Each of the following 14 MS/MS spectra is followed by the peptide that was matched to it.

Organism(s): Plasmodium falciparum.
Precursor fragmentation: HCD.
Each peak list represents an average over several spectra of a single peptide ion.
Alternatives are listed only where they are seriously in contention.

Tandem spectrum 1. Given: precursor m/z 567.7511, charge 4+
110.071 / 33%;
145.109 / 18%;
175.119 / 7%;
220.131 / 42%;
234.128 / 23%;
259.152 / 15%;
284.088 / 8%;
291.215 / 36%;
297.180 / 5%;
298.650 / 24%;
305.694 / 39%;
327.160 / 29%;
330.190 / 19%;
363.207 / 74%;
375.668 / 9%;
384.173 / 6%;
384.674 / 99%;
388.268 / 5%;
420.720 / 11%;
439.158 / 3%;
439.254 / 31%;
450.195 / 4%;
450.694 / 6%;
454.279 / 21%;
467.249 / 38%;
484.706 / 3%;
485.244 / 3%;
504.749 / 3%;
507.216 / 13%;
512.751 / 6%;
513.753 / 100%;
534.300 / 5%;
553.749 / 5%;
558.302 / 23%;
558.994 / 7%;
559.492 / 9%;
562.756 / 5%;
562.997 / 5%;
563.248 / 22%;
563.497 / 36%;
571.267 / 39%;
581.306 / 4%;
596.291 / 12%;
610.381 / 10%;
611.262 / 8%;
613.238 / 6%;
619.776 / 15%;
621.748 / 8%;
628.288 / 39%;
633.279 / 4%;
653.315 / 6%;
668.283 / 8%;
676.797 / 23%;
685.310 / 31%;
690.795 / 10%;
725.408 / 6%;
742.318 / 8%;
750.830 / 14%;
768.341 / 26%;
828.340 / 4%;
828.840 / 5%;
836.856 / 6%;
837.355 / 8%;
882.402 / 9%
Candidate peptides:
- [+144.1021]-NAHEGDMNNDGEDDRYK[+144.1021] | almost certain, 99%
Elemental formula: C85[13C]6H138N28[15N]2O36S
Labelled peaks:
y7^2+ 513.753
b6^2+ 384.674
y4^2+ 363.207
y8^2+ 571.267
y3^2+ 305.694
y9^2+ 628.288
b3 467.249
precursor-NH3^4+ 563.497
y1 291.215
immonium H 110.071
y10^2+ 685.310
a3 439.254
b5^2+ 327.160
b6 768.341
b4^2+ 298.650
y10-NH3^2+ 676.797
b3^2+ 234.128
precursor-H2O^4+ 563.248
y2 454.279
b2 330.190
whole tag 145.109
y9-NH3^2+ 619.776
b1 259.152
y11^2+ 750.830
b8^2+ 507.216
b4 596.291
y5^2+ 420.720
y3 610.381
b6-H2O^2+ 375.668
b10^2+ 621.748
y13^2+ iso1 837.355
y11-NH3^2+ 742.318
b10-NH3^2+ 613.238
y13^2+ 836.856
y4 725.408
b5 653.315
y13-NH3^2+ iso1 828.840
y3-NH3^2+ 297.180
y8-NH3^2+ 562.756
y13-NH3^2+ 828.340
b7^2+ 450.195
y6^2+ 485.244
y7-H2O^2+ 504.749
internal-HEGD 439.158

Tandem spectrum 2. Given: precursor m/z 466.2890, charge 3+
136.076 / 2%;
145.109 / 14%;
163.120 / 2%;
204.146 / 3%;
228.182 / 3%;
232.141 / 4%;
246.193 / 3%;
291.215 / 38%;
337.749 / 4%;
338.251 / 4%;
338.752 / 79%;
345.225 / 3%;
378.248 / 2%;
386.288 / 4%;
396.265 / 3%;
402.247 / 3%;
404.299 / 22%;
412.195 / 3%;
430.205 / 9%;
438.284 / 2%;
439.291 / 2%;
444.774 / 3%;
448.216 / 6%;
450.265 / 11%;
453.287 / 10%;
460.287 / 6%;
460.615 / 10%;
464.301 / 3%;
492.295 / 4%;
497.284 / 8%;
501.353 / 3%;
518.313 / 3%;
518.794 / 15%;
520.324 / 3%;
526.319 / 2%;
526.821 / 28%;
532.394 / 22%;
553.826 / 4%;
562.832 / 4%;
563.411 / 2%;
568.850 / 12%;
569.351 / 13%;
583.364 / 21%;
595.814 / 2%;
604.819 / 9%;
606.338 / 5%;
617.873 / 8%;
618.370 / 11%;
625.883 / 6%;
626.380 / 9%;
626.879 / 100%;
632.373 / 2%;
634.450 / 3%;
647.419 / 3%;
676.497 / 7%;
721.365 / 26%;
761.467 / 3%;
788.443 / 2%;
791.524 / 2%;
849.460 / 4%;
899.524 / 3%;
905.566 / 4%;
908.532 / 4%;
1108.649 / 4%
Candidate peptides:
- [+144.1021]-SLFNDK[+144.1021]LK[+144.1021] | almost certain, 99%
Elemental formula: C56[13C]9H109N14[15N]3O16
Labelled peaks:
y3^2+ 338.752
y1 291.215
y6^2+ 526.821
b5 721.365
y2 404.299
y7^2+ 583.364
whole tag 145.109
y5^2+ 453.287
precursor-NH3^3+ 460.615
b6^2+ 497.284
y3 676.497
precursor-H2O^3+ 460.287
b4 606.338
b3 492.295
b7^2+ 553.826
b1 232.141
y2-H2O 386.288
y5 905.566
a3 464.301
b2 345.225
y4^2+ 396.265
y5-NH3^2+ 444.774
a1 204.146
y6-NH3^2+ 518.313
y4 791.524

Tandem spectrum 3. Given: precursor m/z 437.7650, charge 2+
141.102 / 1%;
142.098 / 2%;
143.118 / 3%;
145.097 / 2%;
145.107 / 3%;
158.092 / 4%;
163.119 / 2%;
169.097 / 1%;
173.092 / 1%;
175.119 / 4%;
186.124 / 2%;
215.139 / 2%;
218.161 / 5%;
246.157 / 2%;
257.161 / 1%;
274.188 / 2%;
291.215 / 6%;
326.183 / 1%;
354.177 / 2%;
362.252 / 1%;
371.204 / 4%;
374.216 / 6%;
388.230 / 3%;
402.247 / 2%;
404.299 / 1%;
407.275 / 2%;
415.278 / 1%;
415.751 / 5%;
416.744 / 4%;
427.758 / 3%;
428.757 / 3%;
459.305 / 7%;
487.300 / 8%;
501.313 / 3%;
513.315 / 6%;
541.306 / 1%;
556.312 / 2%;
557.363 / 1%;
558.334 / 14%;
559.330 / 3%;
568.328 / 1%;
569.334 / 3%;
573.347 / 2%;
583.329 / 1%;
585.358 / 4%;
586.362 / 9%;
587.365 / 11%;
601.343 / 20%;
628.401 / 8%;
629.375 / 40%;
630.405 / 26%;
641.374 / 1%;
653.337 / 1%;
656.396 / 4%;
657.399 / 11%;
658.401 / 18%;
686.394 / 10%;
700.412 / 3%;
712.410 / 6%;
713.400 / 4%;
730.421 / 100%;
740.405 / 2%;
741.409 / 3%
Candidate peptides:
- [+144.1021]-TAGINVR | almost certain, 99%
Elemental formula: C34[13C]3H67N12[15N]O11
Labelled peaks:
y6 629.375
b5 601.343
y5 558.334
b4 487.300
a4 459.305
b3 374.216
a1 218.161
y1 175.119
y1-NH3 158.092
y3-NH3 371.204
y3 388.230
precursor-H2O^2+ 428.757
whole tag 145.107
b6 700.412
y4 501.313
y5 iso1 559.330
a5 573.347
y2 274.188
b1 246.157
b5-H2O 583.329
y2-NH3 257.161
y5-NH3 541.306

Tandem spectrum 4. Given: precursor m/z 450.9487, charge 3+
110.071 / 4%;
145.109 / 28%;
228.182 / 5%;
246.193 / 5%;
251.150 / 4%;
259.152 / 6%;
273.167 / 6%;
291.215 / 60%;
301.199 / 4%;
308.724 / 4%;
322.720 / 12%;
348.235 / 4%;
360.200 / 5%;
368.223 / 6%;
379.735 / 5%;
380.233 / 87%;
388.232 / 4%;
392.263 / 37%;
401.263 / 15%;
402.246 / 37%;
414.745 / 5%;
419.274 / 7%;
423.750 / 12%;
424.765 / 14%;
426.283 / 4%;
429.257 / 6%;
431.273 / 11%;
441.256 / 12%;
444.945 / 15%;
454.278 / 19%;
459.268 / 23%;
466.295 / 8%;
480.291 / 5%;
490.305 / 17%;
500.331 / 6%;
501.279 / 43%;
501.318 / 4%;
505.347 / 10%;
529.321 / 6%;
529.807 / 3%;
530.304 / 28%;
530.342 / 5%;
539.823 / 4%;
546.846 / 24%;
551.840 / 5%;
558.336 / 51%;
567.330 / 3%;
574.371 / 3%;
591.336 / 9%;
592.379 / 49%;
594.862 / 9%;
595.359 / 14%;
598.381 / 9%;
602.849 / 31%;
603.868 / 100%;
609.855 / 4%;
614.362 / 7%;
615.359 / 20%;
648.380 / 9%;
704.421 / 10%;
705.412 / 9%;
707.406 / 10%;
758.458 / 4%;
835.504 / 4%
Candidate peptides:
- [+144.1021]-NLK[+144.1021]DSLTK[+144.1021] | almost certain, 99%
Elemental formula: C51[13C]9H107N14[15N]3O17
Labelled peaks:
b4^2+ 380.233
y1 291.215
y4 592.379
y2 392.263
whole tag 145.109
y7^2+ 546.846
y6^2+ 490.305
precursor-H2O^3+ 444.945
b3^2+ 322.720
b5^2+ 423.750
y3 505.347
y5 707.406
b1 259.152
b6^2+ 480.291
b5-H2O^2+ 414.745
internal-LK[+144.1021]D 501.318
y4-H2O 574.371

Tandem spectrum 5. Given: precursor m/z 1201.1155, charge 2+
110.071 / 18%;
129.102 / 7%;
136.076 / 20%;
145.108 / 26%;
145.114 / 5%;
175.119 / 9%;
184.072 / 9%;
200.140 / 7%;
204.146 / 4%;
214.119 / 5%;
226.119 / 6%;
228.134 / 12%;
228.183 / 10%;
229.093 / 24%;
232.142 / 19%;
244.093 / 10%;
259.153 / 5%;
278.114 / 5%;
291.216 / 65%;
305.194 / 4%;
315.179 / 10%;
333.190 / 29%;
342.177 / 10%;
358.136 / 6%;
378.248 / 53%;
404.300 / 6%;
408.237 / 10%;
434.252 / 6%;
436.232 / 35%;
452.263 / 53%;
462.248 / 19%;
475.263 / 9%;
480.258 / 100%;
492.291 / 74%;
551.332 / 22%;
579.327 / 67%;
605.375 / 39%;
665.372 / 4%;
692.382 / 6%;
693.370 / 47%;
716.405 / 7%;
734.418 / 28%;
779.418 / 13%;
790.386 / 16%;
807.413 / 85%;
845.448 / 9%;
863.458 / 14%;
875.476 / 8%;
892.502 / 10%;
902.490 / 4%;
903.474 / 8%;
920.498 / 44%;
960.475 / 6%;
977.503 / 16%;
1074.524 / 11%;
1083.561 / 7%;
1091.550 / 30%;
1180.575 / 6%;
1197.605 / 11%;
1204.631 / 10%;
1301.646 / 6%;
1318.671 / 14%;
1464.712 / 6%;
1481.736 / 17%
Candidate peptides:
- [+144.1021]-STFVNNIYNINNEEINSK[+144.1021] | almost certain, 99%
Elemental formula: C99[13C]6H165N27[15N]2O35
Labelled peaks:
b3 480.258
b6 807.413
y3 492.291
b4 579.327
y1 291.216
y2 378.248
a3 452.263
b5 693.370
b7 920.498
y4 605.375
y8 1091.550
b2 333.190
y5 734.418
whole tag 145.108
internal-NN 229.093
a4 551.332
immonium Y 136.076
b1 232.142
b3-H2O 462.248
y11 1481.736
b6-NH3 790.386
y7 977.503
y10 1318.671
y6 863.458
a6 779.418
internal-NI 228.134
b9 1197.605
y8-NH3 1074.524
y9 1204.631
internal-NNI 342.177
b2-H2O 315.179
a7 892.502
internal-NE 244.093
y3-NH3 475.263
y6-H2O 845.448
b7-NH3 903.474
internal-NI-CO 200.140
b8 1083.561
y5-H2O 716.405
y10-NH3 1301.646
y11-NH3 1464.712
y7-NH3 960.475
internal-NNE 358.136
b9-NH3 1180.575
internal-YN 278.114
internal-VN 214.119
a1 204.146
a5 665.372
b7-H2O 902.490
a2 305.194

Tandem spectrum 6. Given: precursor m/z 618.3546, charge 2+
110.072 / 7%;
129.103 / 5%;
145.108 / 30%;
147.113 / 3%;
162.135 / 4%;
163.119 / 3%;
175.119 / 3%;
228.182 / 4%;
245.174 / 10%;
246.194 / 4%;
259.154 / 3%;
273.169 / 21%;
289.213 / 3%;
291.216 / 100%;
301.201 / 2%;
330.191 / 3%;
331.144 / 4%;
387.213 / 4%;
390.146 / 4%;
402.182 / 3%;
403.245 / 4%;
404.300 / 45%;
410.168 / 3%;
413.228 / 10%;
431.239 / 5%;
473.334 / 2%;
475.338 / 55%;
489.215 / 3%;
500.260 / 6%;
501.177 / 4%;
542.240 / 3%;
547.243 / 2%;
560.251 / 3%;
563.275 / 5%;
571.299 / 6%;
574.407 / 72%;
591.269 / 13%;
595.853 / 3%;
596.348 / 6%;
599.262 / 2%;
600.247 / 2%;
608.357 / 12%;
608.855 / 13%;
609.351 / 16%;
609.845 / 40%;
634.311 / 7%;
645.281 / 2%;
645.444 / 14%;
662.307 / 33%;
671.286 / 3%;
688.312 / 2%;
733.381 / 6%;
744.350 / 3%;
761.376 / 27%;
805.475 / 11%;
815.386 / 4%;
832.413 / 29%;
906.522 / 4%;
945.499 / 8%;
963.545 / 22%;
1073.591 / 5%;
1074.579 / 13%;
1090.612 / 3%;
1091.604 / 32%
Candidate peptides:
- [+144.1021]-QGTC[+57.0215]AVAIK[+144.1021] | almost certain, 99%
Elemental formula: C47[13C]6H94N14[15N]2O15S
Labelled peaks:
y1 291.216
y4 574.407
y3 475.338
y2 404.300
precursor-NH3^2+ 609.845
b5 662.307
whole tag 145.108
b7 832.413
b6 761.376
y8 963.545
b1 273.169
precursor-H2O^2+ 609.351
y5 645.444
b4 591.269
y6 805.475
a1 245.174
b3-H2O 413.228
b8 945.499
a5 634.311
a6 733.381
b3 431.239
a4 563.275
y7 906.522
internal-C[+57.0215]AV 331.144
internal-GTC[+57.0215]A 390.146
y6^2+ 403.245
b7-NH3 815.386
b6-NH3 744.350
internal-C[+57.0215]AVA 402.182
b2 330.191
b5-NH3 645.281

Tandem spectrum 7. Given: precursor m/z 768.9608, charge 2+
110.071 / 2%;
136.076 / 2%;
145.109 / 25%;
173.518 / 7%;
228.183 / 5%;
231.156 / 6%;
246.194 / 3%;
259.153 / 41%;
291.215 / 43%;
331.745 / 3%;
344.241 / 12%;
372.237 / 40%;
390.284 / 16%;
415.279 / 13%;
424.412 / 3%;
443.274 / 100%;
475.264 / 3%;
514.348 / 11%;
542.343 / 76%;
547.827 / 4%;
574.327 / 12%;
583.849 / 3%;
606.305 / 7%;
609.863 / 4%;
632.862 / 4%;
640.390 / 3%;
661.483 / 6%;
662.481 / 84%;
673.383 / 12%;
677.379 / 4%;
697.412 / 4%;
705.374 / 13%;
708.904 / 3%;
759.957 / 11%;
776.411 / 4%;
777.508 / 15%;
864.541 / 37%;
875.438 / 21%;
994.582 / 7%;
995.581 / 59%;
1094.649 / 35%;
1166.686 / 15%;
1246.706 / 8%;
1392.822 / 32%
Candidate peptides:
- [+144.1021]-NLAVMSDK[+144.1021]VK[+144.1021] | almost certain, 99%
Elemental formula: C59[13C]9H121N16[15N]3O18S
Labelled peaks:
b3 443.274
y3 662.481
b4 542.343
y6 995.581
y1 291.215
b1 259.153
b2 372.237
y5 864.541
y7 1094.649
whole tag 145.109
b7 875.438
y2 390.284
y4 777.508
a3 415.279
a2 344.241
b8^2+ 574.327
b5 673.383
a4 514.348
precursor-H2O^2+ 759.957
b9 1246.706
internal-MSDK[+144.1021] 606.305
a1 231.156
y7^2+ 547.827
internal-SDK[+144.1021] 475.264

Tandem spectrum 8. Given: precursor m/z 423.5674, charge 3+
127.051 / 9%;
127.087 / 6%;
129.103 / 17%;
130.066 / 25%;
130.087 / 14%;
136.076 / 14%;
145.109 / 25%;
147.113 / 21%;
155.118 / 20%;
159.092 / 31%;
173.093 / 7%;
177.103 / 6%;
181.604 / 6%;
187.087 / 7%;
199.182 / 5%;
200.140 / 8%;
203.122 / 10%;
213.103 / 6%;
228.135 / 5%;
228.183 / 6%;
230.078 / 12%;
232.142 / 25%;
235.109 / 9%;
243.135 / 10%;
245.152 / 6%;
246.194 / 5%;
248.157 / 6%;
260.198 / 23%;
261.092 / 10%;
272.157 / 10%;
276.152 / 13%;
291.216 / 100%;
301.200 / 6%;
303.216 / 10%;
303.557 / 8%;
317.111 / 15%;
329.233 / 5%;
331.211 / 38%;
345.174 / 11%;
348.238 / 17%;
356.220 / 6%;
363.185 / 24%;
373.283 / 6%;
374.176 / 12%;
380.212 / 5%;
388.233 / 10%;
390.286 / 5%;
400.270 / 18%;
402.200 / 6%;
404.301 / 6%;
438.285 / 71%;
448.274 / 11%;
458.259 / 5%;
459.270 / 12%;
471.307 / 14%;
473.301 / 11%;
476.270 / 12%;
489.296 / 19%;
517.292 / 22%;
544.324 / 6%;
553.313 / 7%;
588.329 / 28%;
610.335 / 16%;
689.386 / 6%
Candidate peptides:
- [+144.1021]-SVWAAGDFK[+144.1021] | almost certain, 99%
Elemental formula: C54[13C]6H89N13[15N]2O15
Labelled peaks:
y1 291.216
y2 438.285
b2 331.211
immonium W 159.092
b4 588.329
b1 232.142
whole tag 145.109
b3 517.292
a3 489.296
y4 610.335
a2 303.216
y3 553.313

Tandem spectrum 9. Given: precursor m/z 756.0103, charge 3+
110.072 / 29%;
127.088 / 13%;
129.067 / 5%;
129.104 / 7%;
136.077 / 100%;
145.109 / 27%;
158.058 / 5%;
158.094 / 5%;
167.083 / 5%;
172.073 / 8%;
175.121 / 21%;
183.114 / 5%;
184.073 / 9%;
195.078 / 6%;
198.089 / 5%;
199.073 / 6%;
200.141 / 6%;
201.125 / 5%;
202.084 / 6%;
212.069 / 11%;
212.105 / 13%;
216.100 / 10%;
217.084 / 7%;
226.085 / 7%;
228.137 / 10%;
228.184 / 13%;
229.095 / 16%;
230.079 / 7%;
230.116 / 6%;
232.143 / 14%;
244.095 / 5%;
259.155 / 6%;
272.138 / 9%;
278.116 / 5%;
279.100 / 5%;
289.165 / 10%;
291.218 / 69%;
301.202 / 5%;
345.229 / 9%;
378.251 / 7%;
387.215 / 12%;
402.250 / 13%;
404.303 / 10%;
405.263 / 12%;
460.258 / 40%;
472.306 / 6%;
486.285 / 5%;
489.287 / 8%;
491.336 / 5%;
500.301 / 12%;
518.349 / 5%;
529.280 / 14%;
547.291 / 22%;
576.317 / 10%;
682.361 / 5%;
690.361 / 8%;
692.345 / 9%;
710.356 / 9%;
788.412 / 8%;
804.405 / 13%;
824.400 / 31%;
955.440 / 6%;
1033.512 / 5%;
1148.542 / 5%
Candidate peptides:
- [+144.1021]-SLDSYNMYDTQNNSSLNR | almost certain, 99%
Elemental formula: C90[13C]3H144N27[15N]O36S
Labelled peaks:
immonium Y 136.077
b3 460.258
b6 824.400
whole tag 145.109
b4 547.291
y1 175.121
internal-NN 229.095
b4-H2O 529.280
b1 232.143
y3 402.250
y7 804.405
internal-TQ-H2O 212.105
y5 576.317
y2 289.165
internal-LN 228.137
y2-NH3 272.138
b5-H2O 692.345
internal-NS-H2O 184.073
b2 345.229
b5 710.356
y6 690.361
y4 489.287
internal-DT 217.084
internal-LN-CO 200.141
internal-NS 202.084
internal-DT-H2O 199.073
b7 955.440
internal-TQ 230.116
y9 1033.512
internal-YD 279.100
internal-YN 278.116
a5 682.361
y1-NH3 158.094
internal-SL 201.125
internal-SL-H2O 183.114
y10 1148.542

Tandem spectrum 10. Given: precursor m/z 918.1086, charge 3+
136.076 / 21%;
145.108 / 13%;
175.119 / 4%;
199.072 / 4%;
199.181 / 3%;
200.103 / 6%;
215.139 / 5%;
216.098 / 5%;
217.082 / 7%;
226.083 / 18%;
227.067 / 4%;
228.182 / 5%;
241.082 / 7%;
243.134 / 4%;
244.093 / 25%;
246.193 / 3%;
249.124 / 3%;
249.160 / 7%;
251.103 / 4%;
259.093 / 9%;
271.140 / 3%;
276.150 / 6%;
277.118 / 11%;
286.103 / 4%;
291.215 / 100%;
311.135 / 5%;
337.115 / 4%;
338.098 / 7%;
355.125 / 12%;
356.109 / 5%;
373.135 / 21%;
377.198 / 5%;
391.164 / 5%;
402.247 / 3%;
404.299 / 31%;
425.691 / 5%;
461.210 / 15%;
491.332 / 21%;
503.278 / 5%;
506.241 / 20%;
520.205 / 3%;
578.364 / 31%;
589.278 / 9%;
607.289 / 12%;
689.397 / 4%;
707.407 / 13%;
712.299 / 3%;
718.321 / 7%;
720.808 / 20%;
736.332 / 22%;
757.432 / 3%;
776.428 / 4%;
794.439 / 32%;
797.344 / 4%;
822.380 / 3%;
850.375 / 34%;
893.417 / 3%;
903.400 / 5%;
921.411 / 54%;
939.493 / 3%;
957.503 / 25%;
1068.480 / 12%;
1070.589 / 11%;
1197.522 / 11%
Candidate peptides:
- [+144.1021]-MTETENAFENEEILYSESSIK[+144.1021] | almost certain, 99%
Elemental formula: C113[13C]6H186N26[15N]2O44S
Labelled peaks:
y1 291.215
b7 921.411
b6 850.375
y6 794.439
y4 578.364
y2 404.299
internal-EN 244.093
y7 957.503
b5 736.332
y3 491.332
internal-ENE 373.135
immonium Y 136.076
b3 506.241
internal-EN-H2O 226.083
whole tag 145.108
y5 707.407
b8 1068.480
internal-ENE-H2O 355.125
b4 607.289
y8 1070.589
internal-FE 277.118
b9 1197.522
internal-EE 259.093
b4-H2O 589.278
b5-H2O 718.321
internal-EE-H2O 241.082
internal-SE 217.082
b1 276.150
internal-EN-CO 216.098
b2 377.198
internal-FEN 391.164
internal-EI-CO 215.139
b7-H2O 903.400
internal-SE-H2O 199.072
y5-H2O 689.397
internal-EI 243.134
internal-YS 251.103
y6-H2O 776.428
internal-FENE 520.205
a6 822.380
a7 893.417
y7-H2O 939.493
internal-FE-CO 249.124

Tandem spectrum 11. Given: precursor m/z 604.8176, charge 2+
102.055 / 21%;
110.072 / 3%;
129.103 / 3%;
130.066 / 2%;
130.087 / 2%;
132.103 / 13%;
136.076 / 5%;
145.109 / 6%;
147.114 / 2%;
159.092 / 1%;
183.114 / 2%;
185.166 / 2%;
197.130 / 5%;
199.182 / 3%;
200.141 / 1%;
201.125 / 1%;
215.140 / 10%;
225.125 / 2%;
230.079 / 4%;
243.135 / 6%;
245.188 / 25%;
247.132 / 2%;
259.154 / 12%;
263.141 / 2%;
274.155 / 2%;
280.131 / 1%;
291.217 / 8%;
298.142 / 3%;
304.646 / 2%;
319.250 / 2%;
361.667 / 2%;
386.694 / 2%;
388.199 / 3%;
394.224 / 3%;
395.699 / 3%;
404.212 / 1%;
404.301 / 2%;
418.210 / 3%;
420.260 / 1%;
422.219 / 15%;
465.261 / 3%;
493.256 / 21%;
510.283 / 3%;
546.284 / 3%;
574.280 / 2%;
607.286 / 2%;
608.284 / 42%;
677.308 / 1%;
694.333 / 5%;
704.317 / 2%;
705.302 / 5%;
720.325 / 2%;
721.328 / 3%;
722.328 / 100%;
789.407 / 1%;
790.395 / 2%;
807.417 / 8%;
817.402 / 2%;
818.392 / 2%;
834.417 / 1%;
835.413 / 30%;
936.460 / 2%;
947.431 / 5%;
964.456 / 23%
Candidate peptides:
- [+144.1021]-NYADNIELL | almost certain, 99%
Elemental formula: C51[13C]3H85N12[15N]O18
Labelled peaks:
b5 722.328
b4 608.284
b6 835.413
y2 245.188
b7 964.456
immonium E 102.055
b3 493.256
b2 422.219
y1 132.103
b1 259.154
internal-IE-CO 215.140
a6 807.417
internal-IE 243.135
whole tag 145.109
immonium Y 136.076
a5 694.333
b5-NH3 705.302
b7-NH3 947.431
internal-DN 230.079
a2 394.224
a3 465.261
b6-H2O 817.402
internal-IE-H2O 225.125
a7 936.460
b5-H2O 704.317
b6-NH3 818.392
b2-H2O 404.212

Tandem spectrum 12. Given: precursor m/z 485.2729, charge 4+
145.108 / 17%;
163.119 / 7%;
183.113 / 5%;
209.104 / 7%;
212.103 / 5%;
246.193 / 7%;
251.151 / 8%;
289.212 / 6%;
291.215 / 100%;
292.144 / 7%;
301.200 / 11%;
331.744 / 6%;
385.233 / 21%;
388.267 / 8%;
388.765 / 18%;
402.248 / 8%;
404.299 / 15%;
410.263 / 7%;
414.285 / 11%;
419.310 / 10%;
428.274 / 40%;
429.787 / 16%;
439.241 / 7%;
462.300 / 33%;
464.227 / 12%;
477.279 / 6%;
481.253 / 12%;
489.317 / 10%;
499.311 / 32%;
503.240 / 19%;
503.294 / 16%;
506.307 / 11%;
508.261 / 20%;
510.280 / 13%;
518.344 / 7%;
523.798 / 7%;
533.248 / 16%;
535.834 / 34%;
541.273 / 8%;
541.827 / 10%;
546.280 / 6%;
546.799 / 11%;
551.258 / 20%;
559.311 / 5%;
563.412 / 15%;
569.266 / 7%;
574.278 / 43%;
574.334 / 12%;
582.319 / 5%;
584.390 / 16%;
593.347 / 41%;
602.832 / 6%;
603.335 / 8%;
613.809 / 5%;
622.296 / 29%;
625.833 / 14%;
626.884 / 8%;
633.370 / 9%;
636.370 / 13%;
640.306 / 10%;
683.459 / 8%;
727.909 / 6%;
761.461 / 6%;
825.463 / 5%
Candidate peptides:
- [+144.1021]-SYSSAIDFFNVK[+144.1021]K[+144.1021] | almost certain, 99%
Elemental formula: C82[13C]9H140N19[15N]3O24
Labelled peaks:
y1 291.215
y7^2+ 593.347
y6^2+ 535.834
y5^2+ 462.300
b5-H2O 622.296
b4-H2O 551.258
internal-FFNV 508.261
y4^2+ 388.765
whole tag 145.108
y2 563.412
b3-H2O 464.227
b5 640.306
a4 541.273
b4 569.266
y3^2+ 331.744

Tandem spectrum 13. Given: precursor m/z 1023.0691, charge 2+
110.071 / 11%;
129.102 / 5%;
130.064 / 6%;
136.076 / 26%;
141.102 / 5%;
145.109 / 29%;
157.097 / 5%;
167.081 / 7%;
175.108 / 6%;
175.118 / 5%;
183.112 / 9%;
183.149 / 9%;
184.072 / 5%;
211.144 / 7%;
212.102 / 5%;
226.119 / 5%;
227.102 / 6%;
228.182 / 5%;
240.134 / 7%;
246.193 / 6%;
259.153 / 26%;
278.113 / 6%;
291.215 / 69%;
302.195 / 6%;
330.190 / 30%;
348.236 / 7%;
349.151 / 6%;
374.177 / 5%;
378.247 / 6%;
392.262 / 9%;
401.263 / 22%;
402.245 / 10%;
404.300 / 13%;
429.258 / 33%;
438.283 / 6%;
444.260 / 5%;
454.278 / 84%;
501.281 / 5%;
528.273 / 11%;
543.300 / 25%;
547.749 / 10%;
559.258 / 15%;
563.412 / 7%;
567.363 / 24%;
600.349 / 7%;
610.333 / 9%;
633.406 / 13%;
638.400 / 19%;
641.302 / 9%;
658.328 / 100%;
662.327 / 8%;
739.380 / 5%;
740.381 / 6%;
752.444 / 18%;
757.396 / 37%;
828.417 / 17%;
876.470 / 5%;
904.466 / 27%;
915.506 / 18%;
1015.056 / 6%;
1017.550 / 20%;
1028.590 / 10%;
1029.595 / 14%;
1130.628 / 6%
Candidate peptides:
- [+144.1021]-NAVNDVFLLYNAIYK[+144.1021] | almost certain, 99%
Elemental formula: C91[13C]6H149N21[15N]2O25
Labelled peaks:
b5 658.328
y2 454.278
y1 291.215
b6 757.396
b3 429.258
b2 330.190
whole tag 145.109
b7 904.466
immonium Y 136.076
b1 259.153
b4 543.300
y3 567.363
a3 401.263
b8 1017.550
y4 638.400
y6 915.506
y5 752.444
y7 1028.590
b5-NH3 641.302
internal-YN 278.113
a2 302.195
internal-YNA 349.151
b9 1130.628
b6-H2O 739.380
a7 876.470

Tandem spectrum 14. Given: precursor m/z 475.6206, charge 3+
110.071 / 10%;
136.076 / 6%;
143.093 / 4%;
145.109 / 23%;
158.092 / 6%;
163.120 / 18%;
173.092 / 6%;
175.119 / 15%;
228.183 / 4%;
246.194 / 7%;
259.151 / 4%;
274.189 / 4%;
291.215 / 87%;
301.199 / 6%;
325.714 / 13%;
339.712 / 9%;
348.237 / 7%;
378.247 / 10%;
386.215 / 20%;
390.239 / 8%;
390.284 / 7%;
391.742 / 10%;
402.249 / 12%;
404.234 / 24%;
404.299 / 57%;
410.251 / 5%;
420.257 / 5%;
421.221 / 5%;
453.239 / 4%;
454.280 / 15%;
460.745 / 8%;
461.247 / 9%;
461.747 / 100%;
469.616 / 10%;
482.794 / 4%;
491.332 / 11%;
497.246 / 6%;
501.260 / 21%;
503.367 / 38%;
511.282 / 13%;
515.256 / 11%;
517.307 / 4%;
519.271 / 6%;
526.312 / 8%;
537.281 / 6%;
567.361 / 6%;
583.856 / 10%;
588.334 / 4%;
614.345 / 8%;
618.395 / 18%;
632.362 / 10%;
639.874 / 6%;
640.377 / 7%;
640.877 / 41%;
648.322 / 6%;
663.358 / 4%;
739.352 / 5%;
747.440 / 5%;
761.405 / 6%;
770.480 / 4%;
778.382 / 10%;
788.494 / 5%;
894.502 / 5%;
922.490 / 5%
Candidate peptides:
- [+144.1021]-NK[+144.1021]FEDVIK[+144.1021] | almost certain, 99%
Elemental formula: C57[13C]9H109N14[15N]3O17
Labelled peaks:
b5^2+ 461.747
y1 291.215
y2 404.299
y3 503.367
b4^2+ 404.234
whole tag 145.109
y4 618.395
b6^2+ 511.282
y7^2+ 583.856
precursor-H2O^3+ 469.616
b3^2+ 339.712
b5 922.490
y5 747.440
y6 894.502
b1 259.151
y1-NH3 274.189
b5-NH3^2+ 453.239